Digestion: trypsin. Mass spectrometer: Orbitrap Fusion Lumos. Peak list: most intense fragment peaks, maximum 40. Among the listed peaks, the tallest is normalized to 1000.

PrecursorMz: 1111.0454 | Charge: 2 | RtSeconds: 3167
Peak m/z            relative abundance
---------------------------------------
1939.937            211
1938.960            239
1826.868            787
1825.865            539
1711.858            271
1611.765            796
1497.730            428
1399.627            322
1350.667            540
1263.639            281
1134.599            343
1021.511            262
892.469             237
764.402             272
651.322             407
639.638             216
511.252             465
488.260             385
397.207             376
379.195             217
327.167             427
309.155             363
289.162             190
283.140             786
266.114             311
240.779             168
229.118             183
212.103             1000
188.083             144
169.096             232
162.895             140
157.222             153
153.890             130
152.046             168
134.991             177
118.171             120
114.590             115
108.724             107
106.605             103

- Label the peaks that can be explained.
  y2 +NR at 289.162 | y4 +AQ at 488.260 | y5 +Y at 651.322 | y6 +L at 764.402 | y7 +Q at 892.469 | y8 +E at 1021.511 | y9 +L at 1134.599 | y10 +E at 1263.639 | y11 +S at 1350.667 | y12 +F at 1497.730 | y13 +N at 1611.765 | y15 +DV at 1825.865 | y16 +I at 1938.960 | b2 +NP at 212.103 | b3 +A at 283.140 | b5 +ID at 511.252 | b3-17 at 266.114 | b4-17 at 379.195 | int. PA at 169.096 | int. ID at 229.118 | int. PAID at 397.207 | y15+i at 1826.868

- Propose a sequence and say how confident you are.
  NPAIDVNFSELEQLYAQNR
Match confidence: 0.99
Alternative assignments: none

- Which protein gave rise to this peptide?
  Dipeptidyl-peptidase (PI172_1995, A0AAD1F7Y0), residues 366 to 384 (other genes whose proteins hold it: 3).

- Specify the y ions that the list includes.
  y2, y4, y5, y6, y7, y8, y9, y10, y11, y12, y13, y15 and y16.